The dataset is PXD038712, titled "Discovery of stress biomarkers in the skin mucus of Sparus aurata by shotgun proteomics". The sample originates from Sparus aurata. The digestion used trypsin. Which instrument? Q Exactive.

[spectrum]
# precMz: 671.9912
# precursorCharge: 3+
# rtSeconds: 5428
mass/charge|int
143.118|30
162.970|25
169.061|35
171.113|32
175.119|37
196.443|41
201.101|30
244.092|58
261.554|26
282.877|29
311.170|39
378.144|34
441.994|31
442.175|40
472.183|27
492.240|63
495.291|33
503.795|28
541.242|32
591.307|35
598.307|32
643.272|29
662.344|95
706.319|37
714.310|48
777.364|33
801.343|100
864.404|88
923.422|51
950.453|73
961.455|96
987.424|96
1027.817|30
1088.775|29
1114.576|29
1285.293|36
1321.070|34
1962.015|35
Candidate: AIPTC(cam)TVFYPSDAVSTER (fairly confident)
PTMs: carbamidomethylation on C5 | Monoisotopic mass: 2012.9513 Da | Error: +0.2 ppm | Bonds covered: 7 of 17 | From protein: Transketolase (TKTL2, A0A671USA3) | Protein's organism: Sparus aurata | Observed mass: 2012.952 Da
Assigned peaks: y1+ at 175.119, y4+ at 492.240, y5+ at 591.307, y6+ at 662.344, internal PTC(cam)TVF at 706.319, y7+ at 777.364, y8+ at 864.404, y9+ at 961.455